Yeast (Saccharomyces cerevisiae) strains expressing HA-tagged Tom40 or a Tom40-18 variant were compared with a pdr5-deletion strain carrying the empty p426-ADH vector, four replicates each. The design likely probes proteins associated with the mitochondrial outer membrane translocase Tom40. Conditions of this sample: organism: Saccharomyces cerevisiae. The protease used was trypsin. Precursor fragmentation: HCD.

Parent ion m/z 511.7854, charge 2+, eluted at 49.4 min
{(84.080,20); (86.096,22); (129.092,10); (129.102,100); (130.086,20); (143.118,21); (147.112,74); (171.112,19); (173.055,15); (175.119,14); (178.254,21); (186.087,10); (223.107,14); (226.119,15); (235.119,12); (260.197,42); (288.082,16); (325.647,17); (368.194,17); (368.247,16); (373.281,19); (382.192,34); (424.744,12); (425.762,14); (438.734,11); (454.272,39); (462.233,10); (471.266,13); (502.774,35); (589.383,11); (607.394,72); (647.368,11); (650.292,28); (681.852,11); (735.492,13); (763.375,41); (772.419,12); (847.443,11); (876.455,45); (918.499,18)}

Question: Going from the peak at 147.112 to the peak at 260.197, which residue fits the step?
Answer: Spacing 113.085 -> leucine or isoleucine (L/I), residue mass 113.084.

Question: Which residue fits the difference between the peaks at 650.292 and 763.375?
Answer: Spacing 113.083 -> leucine or isoleucine (L/I), residue mass 113.084.

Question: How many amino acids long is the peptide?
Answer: Residues: 9.

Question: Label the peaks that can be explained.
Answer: 147.112 y(1), 260.197 y(2), 373.281 y(3), 607.394 y(5), 735.492 y(6), 368.247 y(6)++, 425.762 y(7)++, 454.272 y(8)++, 173.055 b(2), 288.082 b(3), 650.292 b(6), 325.647 b(6)++, 763.375 b(7), 382.192 b(7)++, 876.455 b(8), 438.734 b(8)++, 129.102 y(1)-H2O, 130.086 y(1)-NH3, 502.774 precursor-H2O++, 235.119 internal PH, 84.080 K-NH3 immonium, 86.096 L/I immonium

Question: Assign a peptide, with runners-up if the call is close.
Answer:
1) N(+0.98)GDKPHLLK (secure)

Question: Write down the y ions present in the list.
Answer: y1, y2, y3, y5, y6, y7 and y8.